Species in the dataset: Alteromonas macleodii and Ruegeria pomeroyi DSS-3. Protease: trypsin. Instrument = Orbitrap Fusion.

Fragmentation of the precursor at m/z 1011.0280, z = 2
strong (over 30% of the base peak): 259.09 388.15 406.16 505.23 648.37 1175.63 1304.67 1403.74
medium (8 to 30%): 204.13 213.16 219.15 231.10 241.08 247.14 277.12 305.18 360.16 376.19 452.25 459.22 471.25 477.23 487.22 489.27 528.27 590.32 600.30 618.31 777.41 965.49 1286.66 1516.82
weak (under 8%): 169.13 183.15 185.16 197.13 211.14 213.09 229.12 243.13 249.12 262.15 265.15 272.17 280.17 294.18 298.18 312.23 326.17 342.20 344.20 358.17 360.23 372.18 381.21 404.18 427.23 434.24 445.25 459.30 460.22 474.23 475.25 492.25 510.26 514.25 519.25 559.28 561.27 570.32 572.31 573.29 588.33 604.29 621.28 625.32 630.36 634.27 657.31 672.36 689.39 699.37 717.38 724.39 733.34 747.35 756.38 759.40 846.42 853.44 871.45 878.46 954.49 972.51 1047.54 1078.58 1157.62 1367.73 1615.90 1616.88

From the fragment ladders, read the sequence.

The neutral mass is 2020.041 Da for the 2+ precursor at m/z 1011.0280.

y-ion ladder, read starting at the C-terminus, from H2O plus a proton (19.018):
y2 204.13: +185.11 = a gap, perhaps G + K
y3 305.18: +101.05 = T
y4 452.25: +147.07 = F
y6 648.37: +196.12 = a gap, perhaps P + V
y7 777.41: +129.04 = E
y8 878.46: +101.05 = T
y9 965.49: +87.03 = S
y10 1078.58: +113.09 = L/I
y11 1175.63: +97.05 = P
y12 1304.67: +129.04 = E
y13 1403.74: +99.07 = V
y14 1516.82: +113.08 = L/I
y15 1615.90: +99.08 = V
From the last y ion up to MH+: 405.15 = unidentified residues

The b ladder begins at 1.007 (a proton) and is read from the N-terminus:
b2 259.09: +258.08 = a gap consistent with E + E
b3 406.16: +147.07 = F
b4 505.23: +99.07 = V
b5 618.31: +113.08 = L/I
b6 717.38: +99.07 = V
b7 846.42: +129.04 = E

Together the steps give [258.08 Da]FVLVEPLSTE[196.12 Da]FT[185.11 Da], with each open stretch written as its mass. L = Leu or Ile.

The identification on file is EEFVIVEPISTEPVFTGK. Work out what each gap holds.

EE weighs 258.085, for the gap of 258.08.
PV weighs 196.121, for the gap of 196.12.
GK weighs 185.116, for the gap of 185.11.
Whole peptide: calculated 2020.040 Da, measured 2020.041.

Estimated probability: 99%
Marked peaks: 204.13 y2, 305.18 y3, 452.25 y4, 648.37 y6, 777.41 y7, 878.46 y8, 965.49 y9, 1078.58 y10, 1175.63 y11, 1304.67 y12, 1403.74 y13, 1516.82 y14, 1615.90 y15, 259.09 b2, 406.16 b3, 505.23 b4, 618.31 b5, 717.38 b6, 846.42 b7, 434.24 y4-H2O, 630.36 y6-H2O, 759.40 y7-H2O, 1157.62 y11-H2O, 1286.66 y12-H2O, 241.08 b2-H2O, 388.15 b3-H2O, 487.22 b4-H2O, 600.30 b5-H2O, 699.37 b6-H2O, 231.10 a2, 477.23 a4, 590.32 a5, 689.39 a6, 169.13 int(PV-CO), 183.15 int(PI-CO), 185.16 int(VI-CO), 197.13 int(PV), 211.14 int(PI), 213.16 int(VI), 219.15 int(FV-CO), 229.12 int(VE), 247.14 int(FV), 249.12 int(FT), 277.12 int(EF), 280.17 int(PIS-H2O), 298.18 int(PIS), 312.23 int(VIV), 326.17 int(VEP), 342.20 int(IVE), 344.20 int(PVF), 360.23 int(FVI), 376.19 int(EFV), 445.25 int(PVFT), 459.30 int(FVIV), 489.27 int(EFVI), 528.27 int(PISTE), 625.32 int(PISTEP)